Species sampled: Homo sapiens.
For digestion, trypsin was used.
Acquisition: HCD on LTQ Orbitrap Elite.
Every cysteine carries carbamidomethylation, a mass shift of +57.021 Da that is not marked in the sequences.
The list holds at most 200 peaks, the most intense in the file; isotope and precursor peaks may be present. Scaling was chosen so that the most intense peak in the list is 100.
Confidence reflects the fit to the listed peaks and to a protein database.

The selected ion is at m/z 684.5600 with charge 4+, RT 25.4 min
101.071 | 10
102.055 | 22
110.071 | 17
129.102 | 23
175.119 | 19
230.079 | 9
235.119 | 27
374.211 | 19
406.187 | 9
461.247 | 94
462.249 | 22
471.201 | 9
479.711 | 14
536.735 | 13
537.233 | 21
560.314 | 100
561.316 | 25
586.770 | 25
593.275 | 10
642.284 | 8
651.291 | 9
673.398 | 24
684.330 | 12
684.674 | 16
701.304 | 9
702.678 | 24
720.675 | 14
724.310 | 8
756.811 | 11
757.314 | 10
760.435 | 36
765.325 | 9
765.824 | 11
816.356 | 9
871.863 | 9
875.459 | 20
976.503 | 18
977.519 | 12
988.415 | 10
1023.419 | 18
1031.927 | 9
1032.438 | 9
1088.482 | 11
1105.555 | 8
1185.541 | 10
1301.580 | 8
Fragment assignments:
560.314: y5
461.247: y4
760.435: y7
235.119: b2
561.316: y5 13C
673.398: y6
462.249: y4 13C
102.055: imm E
875.459: y8
374.211: y3
175.119: y1
1023.419: b20-NH3++
976.503: y9
110.071: imm H
479.711: b10++
536.735: b11++
1088.482: b21++
756.811: b15-NH3++
765.824: b15++ 13C
988.415: b19++
101.071: imm Q
1185.541: b12
593.275: b12++
757.314: b15-NH3++ 13C
230.079: int. DN
765.325: b15++
471.201: b10-NH3++
406.187: b9-H2O++
1032.438: b20++ 13C
1031.927: b20++
871.863: b17-NH3++
701.304: b8
642.284: b13-NH3++
1105.555: y10
Interpretation: HPHAGGGSQENLDNDTETDSLVSAQR, probability 99%
PTMs: none
Molecular formula: C109H171N37O46
Calculated mass: 2734.2179 Da
Precursor mass error: -2.6 ppm
Explained intensity: 78%
Bond coverage: 15 of 25
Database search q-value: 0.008
Neutral mass: 2734.211 Da
Order not shown by the fragments: H1-P2, H3-S8, Q9-E10, D13-D15, A24-Q25